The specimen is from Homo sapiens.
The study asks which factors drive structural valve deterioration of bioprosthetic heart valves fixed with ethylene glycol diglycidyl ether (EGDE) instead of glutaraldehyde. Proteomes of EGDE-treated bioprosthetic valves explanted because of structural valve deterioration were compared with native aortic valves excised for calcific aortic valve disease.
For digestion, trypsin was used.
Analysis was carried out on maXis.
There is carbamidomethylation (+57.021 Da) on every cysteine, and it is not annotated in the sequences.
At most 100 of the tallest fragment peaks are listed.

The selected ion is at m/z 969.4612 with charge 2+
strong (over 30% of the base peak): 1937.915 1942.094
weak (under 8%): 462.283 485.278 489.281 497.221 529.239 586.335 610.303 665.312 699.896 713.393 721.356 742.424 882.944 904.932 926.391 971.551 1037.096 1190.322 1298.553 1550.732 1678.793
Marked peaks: 721.356 -> y12++; 497.221 -> b3+ +WFY; 610.303 -> b4+ +I; 1937.915 -> precursor+
Shortlist:
1. WFYIASAFRNEEYNK (prob. 60%)
Measured neutral mass: 1936.908 Da